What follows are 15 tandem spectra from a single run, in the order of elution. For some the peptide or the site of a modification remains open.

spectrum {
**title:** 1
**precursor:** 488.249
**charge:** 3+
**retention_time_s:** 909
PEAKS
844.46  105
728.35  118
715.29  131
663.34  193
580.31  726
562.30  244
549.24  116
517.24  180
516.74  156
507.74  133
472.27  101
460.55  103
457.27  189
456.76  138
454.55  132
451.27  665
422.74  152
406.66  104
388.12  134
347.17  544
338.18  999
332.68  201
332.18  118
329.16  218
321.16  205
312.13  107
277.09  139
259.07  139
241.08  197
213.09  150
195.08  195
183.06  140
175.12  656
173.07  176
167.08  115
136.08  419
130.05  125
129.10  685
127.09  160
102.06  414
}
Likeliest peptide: GSEM(ox)VVAGK(cam)LQDR - 25% or GSEM(ox)VVAGKLQD(cam)R - 15%
The site of the modification is ambiguous.
Precursor neutral mass: 1461.725 Da
Peak identities for the leading candidate: E immonium (102.06), y1 (175.12), y7 2+ (422.74), y8 2+ (472.27), y7 (844.46)

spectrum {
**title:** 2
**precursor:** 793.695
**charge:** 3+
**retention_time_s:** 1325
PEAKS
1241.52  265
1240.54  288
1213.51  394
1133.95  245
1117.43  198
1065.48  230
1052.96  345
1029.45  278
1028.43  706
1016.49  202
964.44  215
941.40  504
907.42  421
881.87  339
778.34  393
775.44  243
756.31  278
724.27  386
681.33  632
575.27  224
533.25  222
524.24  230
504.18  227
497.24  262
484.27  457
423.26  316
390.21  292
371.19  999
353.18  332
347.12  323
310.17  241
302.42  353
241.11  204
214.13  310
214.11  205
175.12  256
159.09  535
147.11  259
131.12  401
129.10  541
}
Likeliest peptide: RPGGEPSPEGTTGQSYNQ(-nh3)YSQR - 45% or RPGGEPSPEGTTGQSYN(-nh3)QYSQR - 20%
The site of the modification is ambiguous.
Precursor neutral mass: 2378.063 Da
Peak identities for the leading candidate: y1 (175.12), y3 (390.21), b5 (497.24), b11-H2O 2+ (524.24), b11 2+ (533.25), b7 (681.33), y6 (778.34), b9 (907.42), y7 (941.40), b10 (964.44), y8 (1028.43), b11 (1065.48), y10 (1213.51)

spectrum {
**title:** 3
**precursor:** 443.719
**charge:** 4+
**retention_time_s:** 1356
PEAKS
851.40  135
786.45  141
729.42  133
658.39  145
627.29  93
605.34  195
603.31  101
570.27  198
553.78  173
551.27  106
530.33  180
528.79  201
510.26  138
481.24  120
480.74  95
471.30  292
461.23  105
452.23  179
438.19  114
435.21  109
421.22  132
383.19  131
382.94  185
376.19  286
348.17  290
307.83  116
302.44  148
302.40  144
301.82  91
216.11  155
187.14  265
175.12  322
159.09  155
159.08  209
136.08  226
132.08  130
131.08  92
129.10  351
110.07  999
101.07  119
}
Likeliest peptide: GWHWVGAHTLGH(cam)NSR - 70%
Precursor neutral mass: 1770.847 Da
Peak identities: H immonium (110.07), W immonium (159.09), y1 (175.12), a2 (216.11), y3 (376.19), y13 4+ (382.94), y13 4+ 13C (383.19), y7 2+ (421.22), y8-H2O 2+ (480.74), y13 3+ (510.26), y10 2+ (553.78), y4 (570.27), y11 2+ (603.31), y5 (627.29)

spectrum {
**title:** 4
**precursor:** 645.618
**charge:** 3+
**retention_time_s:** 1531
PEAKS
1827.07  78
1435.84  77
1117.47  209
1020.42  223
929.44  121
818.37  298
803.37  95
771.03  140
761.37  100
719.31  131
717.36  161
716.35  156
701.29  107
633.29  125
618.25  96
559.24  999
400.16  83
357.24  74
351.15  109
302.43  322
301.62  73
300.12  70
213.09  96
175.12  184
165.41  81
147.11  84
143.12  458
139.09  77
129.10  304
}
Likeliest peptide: KDN(deam)C(cam)VTVPN(deam)SGQEDVDR - 55% or KDN(deam)C(cam)VTVPNSGQ(deam)EDVDR - 30%
The site of the modification is ambiguous.
Precursor neutral mass: 1933.832 Da
Peak identities for the leading candidate: y1 (175.12), PN(deam) internal (213.09), PN(deam)S internal (300.12), b6-H2O 2+ (351.15), b10 2+ (559.24), b5 (618.25), y5 (633.29), b6-H2O (701.29), b6 (719.31), b7 (818.37), y9 (1020.42), b10 (1117.47)

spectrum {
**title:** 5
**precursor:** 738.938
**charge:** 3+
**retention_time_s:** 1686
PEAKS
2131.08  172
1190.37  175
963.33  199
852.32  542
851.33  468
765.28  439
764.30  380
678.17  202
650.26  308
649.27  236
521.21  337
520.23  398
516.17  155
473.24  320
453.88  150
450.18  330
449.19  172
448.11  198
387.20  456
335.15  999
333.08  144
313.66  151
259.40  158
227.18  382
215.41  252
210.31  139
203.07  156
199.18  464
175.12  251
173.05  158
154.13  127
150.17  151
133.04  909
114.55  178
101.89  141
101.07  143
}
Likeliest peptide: LLC(cam)N(deam)GDNDC(cam)GDQSDEAN(deam)C(cam)R - 60% or LLC(cam)NGDN(deam)DC(cam)GDQSDEAN(deam)C(cam)R - 25%
The site of the modification is ambiguous.
Precursor neutral mass: 2213.792 Da
Peak identities for the leading candidate: Q immonium (101.07), C(cam) immonium (133.04), N(deam)G internal (173.05), y1 (175.12), a2 (199.18), SD internal (203.07), b2 (227.18), y2 (335.15), b3 (387.20), C(cam)N(deam)GD internal (448.11), y3 (450.18), y4 (521.21), y5 (650.26), y6 (765.28), y7 (852.32), y8-NH3 (963.33)

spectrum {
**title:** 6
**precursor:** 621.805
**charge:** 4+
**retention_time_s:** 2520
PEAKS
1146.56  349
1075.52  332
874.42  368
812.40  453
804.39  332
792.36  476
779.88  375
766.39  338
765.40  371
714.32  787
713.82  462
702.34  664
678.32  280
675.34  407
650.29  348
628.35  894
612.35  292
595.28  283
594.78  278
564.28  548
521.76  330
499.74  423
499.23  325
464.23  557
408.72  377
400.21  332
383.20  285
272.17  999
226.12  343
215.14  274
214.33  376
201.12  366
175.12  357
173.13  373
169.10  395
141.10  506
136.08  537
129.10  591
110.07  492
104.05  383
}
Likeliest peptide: KPK(cam)MC(cam)PQLQQYEMHGPEGLR - 35%
Precursor neutral mass: 2483.191 Da
Peak identities: M immonium (104.05), H immonium (110.07), Y immonium (136.08), y1 (175.12), y7 2+ (383.20), b6 2+ (400.21), b7 2+ (464.23), C(cam)PQL internal (499.23), y10 2+ (594.78), y6 (628.35), y11-NH3 2+ (650.29), b5 (702.34), y12-H2O 2+ (713.82), y12-NH3 2+ (714.32), y7 (765.40)

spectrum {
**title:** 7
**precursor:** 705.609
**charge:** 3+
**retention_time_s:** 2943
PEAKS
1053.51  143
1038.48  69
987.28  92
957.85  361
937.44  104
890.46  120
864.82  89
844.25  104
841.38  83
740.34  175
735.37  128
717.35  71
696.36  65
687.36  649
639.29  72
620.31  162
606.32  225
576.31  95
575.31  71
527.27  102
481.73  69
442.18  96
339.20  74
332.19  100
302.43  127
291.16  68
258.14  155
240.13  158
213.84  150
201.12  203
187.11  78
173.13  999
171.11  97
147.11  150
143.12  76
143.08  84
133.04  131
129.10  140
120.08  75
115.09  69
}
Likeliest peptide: SLGEC(cam)C(cam)DVEDSTTC(cam)FNAK, carrying a sodium ion in place of a proton (+21.982 Da) at an undetermined site - 90%
Precursor neutral mass: 2113.805 Da
Peak identities: F immonium (120.08), y1-H2O (129.10), C(cam) immonium (133.04), LG-CO internal (143.12), y1 (147.11), LG internal (171.11), a2 (173.13), b2 (201.12), y4 2+ (240.13), b3 (258.14), y3 (332.19), y5 (639.29), y6 (740.34), y7 (841.38), b7 (844.25), y14 2+ (864.82), y16 2+ (957.85)

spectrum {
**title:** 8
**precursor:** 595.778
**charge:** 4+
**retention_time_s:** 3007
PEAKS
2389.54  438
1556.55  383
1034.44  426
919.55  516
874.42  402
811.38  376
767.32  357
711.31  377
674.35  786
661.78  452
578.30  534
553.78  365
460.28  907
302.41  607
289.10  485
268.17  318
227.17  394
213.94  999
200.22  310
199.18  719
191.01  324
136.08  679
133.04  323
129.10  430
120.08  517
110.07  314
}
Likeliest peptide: LLATLC(cam)SAEVC(cam)QC(cam)AEGK(cam)C(cam)PR - 35%
Precursor neutral mass: 2379.083 Da
Peak identities: C(cam) immonium (133.04), a2 (199.18), b2 (227.17), y10 2+ (661.78), y5 (674.35), y11 2+ (711.31), y12-NH3 2+ (767.32), y7 (874.42), y8 (1034.44)

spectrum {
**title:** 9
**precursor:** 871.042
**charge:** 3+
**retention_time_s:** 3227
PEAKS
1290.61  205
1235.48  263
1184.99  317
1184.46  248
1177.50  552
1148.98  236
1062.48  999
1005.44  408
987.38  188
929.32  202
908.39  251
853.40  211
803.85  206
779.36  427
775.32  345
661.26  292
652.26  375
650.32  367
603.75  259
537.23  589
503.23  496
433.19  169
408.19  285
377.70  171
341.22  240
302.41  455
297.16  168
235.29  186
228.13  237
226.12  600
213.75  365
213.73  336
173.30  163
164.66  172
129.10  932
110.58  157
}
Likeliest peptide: D(-h2o)KATFGC(cam)HDGYSLDGPEEIEC(cam)TK - 55% or DKATFGC(cam)HD(-h2o)GYSLDGPEEIEC(cam)TK - 15% or DKATFGC(cam)HDGYS(-h2o)LDGPEEIEC(cam)TK - 10% or DKAT(-h2o)FGC(cam)HDGYSLDGPEEIEC(cam)TK - 5%
The site of the modification is ambiguous.
Precursor neutral mass: 2610.104 Da
Peak identities for the leading candidate: y1-H2O (129.10), b2 (226.12), b3 (297.16), y3 (408.19), y8 2+ (503.23), y4 (537.23), y5 (650.32), b12-H2O 2+ (652.26), b12 2+ (661.26), b14 2+ (775.32), y6 (779.36), b15 2+ (803.85), y7 (908.39), y8 (1005.44), y9 (1062.48), y20-H2O 2+ (1148.98), y10 (1177.50), y21-NH3 2+ (1184.99), y11 (1290.61)

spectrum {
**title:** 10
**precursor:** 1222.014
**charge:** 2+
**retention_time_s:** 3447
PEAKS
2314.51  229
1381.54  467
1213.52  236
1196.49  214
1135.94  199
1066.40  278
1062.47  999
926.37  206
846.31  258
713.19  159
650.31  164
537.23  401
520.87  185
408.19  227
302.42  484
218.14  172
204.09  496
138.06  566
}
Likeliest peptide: ATFGC(cam)H(cam)DGYSLDGPEEIEC(cam)TK - 30%
Precursor neutral mass: 2442.013 Da
Peak identities: y3 (408.19), y4 (537.23), y5 (650.31), b7 (846.31), y9 (1062.47), b9 (1066.40), b12 (1381.54)

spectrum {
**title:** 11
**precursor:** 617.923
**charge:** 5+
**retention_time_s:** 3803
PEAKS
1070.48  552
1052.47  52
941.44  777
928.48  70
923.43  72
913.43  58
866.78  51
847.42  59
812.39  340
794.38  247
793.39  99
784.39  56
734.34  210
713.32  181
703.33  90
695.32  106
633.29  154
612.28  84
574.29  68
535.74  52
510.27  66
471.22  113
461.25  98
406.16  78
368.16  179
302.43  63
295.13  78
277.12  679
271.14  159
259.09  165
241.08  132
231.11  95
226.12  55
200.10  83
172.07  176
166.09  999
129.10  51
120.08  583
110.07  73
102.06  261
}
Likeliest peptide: NGVAQEPVHLDSPAIK(cam)HQFLLTGDTQGR - 15% or NGVAQEPVH(cam)LDSPAIKHQFLLTGDTQGR - 10% or NGVAQEPVHLDSPAIKH(cam)QFLLTGDTQGR - 10%
The site of the modification is ambiguous.
Precursor neutral mass: 3084.579 Da
Peak identities for the leading candidate: E immonium (102.06), H immonium (110.07), F immonium (120.08), b2 (172.07), b3 (271.14), y4 (461.25), y6 (633.29), y7 (734.34), y8 (847.42)

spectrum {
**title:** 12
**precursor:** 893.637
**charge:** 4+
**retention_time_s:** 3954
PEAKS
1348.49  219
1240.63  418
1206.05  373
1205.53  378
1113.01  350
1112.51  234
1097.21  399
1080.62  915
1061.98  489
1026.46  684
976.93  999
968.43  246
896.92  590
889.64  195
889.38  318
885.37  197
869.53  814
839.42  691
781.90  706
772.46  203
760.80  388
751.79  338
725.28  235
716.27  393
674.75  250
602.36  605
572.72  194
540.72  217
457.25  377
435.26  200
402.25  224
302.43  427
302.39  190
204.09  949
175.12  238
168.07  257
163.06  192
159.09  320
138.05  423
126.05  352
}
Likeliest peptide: QC(cam)RPN(deam)GM(ox)WDGETAVC(cam)DN(deam)GAGHC(cam)PNPGISLGAVR - 60% or QC(cam)RPN(deam)GMW(ox)DGETAVC(cam)DN(deam)GAGHC(cam)PNPGISLGAVR - 15%
The site of the modification is ambiguous.
Precursor neutral mass: 3570.519 Da
Peak identities for the leading candidate: W immonium (159.09), y1 (175.12), y4 (402.25), y9 2+ (435.26), b9-H2O 2+ (572.72), y6 (602.36), b11 2+ (674.75), b12-H2O 2+ (716.27), b12 2+ (725.28), b13-H2O 2+ (751.79), b13 2+ (760.80), y8 (772.46), y16 2+ (781.90), y17 2+ (839.42), y9 (869.53), precursor-NH3 4+ (889.38), precursor-NH3 4+ 13C (889.64), y18 2+ (896.92), y19-NH3 2+ (968.43), y19 2+ (976.93), y20 2+ (1026.46), y21 2+ (1061.98), y11 (1080.62), y22 2+ (1112.51), y22 2+ 13C (1113.01), y24 2+ (1205.53), y12 (1240.63), b11 (1348.49)

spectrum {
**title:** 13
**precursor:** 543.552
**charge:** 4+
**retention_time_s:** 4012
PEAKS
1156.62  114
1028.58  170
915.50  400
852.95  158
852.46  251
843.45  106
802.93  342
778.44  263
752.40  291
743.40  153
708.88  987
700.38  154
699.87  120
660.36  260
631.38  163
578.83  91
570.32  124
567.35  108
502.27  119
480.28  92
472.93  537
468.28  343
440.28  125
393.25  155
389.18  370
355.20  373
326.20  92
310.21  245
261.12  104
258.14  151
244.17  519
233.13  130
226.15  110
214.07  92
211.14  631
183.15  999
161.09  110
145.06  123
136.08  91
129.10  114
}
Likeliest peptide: SGIPIVTSPYQIHFTK(cam)TPK - 70%
Precursor neutral mass: 2170.179 Da
Peak identities: y1-H2O (129.10), Y immonium (136.08), b2 (145.06), IP-CO internal (183.15), IP internal (211.14), y2-H2O (226.15), PY-CO internal (233.13), y2 (244.17), b3 (258.14), PY internal (261.12), PIV internal (310.21), b4 (355.20), PYQ internal (389.18), a5 (440.28), b5 (468.28), y11 3+ (472.93), PYQI internal (502.27), b6 (567.35), y9-NH3 2+ (570.32), y9 2+ (578.83), y5 (631.38), y10 2+ (660.36), y11-H2O 2+ (699.87), y11-NH3 2+ (700.38), y11 2+ (708.88), y12-H2O 2+ (743.40), y12 2+ (752.40), y6 (778.44), y13 2+ (802.93), y14-H2O 2+ (843.45), y14 2+ (852.46), y7 (915.50), y8 (1028.58)

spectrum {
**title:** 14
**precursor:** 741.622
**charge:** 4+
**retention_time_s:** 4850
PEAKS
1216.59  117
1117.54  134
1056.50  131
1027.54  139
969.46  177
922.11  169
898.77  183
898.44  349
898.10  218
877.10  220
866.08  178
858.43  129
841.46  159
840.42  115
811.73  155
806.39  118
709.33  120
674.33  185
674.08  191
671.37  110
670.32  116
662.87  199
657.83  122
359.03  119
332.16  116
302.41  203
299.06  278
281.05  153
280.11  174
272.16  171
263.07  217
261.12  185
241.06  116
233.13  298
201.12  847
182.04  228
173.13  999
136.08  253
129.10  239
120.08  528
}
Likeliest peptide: SLAPYAQDTQEK(cam)LNHQLEGLTFQM(ox)K - 30%
Precursor neutral mass: 2962.459 Da
Peak identities: F immonium (120.08), y1-H2O (129.10), Y immonium (136.08), a2 (173.13), b2 (201.12), PY internal (261.12), b3 (272.16), APY internal (332.16), y5 (670.32), y11 2+ (674.33), y7 (840.42), y22 3+ (898.10), y8 (969.46), y20 2+ (1216.59)

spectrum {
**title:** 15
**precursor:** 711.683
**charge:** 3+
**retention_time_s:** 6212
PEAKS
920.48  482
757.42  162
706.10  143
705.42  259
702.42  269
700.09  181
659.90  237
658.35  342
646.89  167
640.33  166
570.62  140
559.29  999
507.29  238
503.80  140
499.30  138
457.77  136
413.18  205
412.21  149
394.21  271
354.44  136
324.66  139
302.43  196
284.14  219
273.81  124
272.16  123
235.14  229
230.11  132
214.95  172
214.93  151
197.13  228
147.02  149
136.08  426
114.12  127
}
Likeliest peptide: (+26)-LGQSLDC(cam)NAEVYVVPWEK - 35%
Precursor neutral mass: 2132.027 Da
Peak identities: Y immonium (136.08), b2 (197.13), PW internal (284.14), b4-H2O (394.21), b4 (412.21), b5-H2O (507.29), y4 (559.29), b6 (640.33), y5 (658.35), y6 (757.42), y7 (920.48)

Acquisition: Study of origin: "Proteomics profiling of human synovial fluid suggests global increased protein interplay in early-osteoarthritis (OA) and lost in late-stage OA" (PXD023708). The biological source of the sample is Homo sapiens. Cleavage enzyme: trypsin. Data were collected with HCD fragmentation on Q Exactive HF-X.